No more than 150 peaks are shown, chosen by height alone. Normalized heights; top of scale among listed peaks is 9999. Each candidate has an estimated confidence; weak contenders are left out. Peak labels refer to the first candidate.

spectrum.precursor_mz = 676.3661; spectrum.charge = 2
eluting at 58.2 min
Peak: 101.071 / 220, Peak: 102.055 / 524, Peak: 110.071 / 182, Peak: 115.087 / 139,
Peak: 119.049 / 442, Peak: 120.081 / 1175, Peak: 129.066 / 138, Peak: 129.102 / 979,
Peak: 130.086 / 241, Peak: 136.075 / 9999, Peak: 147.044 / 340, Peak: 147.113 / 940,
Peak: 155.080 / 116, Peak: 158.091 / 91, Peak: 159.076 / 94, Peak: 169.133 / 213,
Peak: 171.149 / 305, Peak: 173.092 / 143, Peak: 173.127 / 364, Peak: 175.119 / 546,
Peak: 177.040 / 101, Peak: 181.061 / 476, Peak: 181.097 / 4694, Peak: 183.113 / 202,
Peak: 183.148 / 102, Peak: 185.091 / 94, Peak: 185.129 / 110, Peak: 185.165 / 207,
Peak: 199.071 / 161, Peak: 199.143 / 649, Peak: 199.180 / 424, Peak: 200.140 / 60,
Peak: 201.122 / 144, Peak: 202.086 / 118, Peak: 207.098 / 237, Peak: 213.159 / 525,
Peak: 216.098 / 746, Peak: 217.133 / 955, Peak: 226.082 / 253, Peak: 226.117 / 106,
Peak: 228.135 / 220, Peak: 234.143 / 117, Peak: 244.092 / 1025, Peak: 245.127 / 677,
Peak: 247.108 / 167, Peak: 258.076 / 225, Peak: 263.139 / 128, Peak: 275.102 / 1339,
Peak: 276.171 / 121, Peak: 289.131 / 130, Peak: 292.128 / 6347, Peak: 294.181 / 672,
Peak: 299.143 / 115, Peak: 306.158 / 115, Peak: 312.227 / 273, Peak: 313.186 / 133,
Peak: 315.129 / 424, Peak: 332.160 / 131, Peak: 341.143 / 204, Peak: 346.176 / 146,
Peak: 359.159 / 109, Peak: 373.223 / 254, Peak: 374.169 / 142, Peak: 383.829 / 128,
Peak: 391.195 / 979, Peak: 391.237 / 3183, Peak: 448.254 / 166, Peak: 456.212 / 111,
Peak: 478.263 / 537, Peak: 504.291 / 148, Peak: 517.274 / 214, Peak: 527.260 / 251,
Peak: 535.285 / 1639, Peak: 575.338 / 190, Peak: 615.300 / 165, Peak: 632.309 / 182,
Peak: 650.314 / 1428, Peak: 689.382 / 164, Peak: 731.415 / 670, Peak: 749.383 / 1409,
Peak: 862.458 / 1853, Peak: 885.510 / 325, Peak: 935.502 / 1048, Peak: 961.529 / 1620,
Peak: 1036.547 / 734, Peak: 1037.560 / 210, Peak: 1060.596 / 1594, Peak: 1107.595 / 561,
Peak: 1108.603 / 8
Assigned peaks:
147.11: y1
294.18: y2
391.24: y3
478.26: y4
535.29: y5
650.31: y6
749.38: y7
862.46: y8
961.53: y9
1060.60: y10
292.13: b2
391.20: b3
129.10: y1-H2O
130.09: y1-NH3
276.17: y2-H2O
373.22: y3-H2O
517.27: y5-H2O
632.31: y6-H2O
275.10: b2-NH3
374.17: b3-NH3
171.15: internal VV-CO
185.09: internal SP
185.17: internal VI-CO
199.14: internal VV
200.14: internal QV-CO
213.16: internal VI
217.13: internal PF-CO
228.14: internal QV
245.13: internal PF
312.23: internal VVI
332.16: internal SPF
101.07: imm Q
120.08: imm F
136.08: imm Y
Rank 1: YQVVIVDGSPFK [very strong, 99%]
PTMs: none; Calculated mass: 1350.7184 Da; Mass error: -0.5 ppm; Cleavages seen: 10 of 11; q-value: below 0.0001; Neutral mass: 1350.718 Da; Order not shown by the fragments: Y1-Q2

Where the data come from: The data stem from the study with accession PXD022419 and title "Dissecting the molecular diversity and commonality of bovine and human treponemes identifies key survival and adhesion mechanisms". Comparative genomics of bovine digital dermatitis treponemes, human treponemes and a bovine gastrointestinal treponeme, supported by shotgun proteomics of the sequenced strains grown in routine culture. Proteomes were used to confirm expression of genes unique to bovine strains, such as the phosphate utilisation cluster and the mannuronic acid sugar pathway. Conditions of this sample: material: cell pellet. Digestion of the proteins employed trypsin. Instrument of acquisition: Q Exactive.